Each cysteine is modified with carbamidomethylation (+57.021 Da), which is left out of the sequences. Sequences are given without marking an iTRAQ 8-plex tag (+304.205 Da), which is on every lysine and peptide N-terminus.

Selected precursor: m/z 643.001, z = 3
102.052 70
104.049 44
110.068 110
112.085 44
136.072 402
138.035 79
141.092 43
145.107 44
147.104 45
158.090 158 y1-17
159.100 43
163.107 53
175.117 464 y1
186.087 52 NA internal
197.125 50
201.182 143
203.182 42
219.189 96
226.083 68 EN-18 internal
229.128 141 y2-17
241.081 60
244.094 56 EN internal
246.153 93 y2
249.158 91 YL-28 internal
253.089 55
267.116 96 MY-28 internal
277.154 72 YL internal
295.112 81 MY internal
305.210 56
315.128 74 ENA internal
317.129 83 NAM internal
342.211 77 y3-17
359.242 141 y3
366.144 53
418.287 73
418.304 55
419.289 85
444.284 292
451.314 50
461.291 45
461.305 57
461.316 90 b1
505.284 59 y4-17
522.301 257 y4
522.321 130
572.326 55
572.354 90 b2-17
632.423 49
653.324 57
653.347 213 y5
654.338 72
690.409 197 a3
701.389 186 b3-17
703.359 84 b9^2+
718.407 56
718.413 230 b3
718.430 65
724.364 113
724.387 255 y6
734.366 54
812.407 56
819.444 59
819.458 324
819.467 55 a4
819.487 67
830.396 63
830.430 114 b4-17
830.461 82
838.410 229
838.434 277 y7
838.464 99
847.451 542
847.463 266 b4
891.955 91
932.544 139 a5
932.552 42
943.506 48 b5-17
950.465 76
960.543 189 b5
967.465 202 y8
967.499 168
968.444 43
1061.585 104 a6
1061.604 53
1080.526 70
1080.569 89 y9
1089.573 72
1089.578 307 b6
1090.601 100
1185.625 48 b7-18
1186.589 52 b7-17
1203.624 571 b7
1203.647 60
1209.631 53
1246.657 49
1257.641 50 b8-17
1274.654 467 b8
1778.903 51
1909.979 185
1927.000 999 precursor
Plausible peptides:
#1 RQEEIENAMYLAR	secure, 99%
Molecular formula: C75[13C]7H135N24[15N]O26S | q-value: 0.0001 | Measured neutral mass: 1925.981 Da

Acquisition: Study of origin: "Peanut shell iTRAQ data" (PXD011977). This one is from Arachis hypogaea. Sample conditions: run type: fraction series; material: shell; extract: high-pH reversed-phase peptide fraction; itraq channels: mixed treatment conditions. Cleaved with trypsin. Acquisition was done on TripleTOF 5600.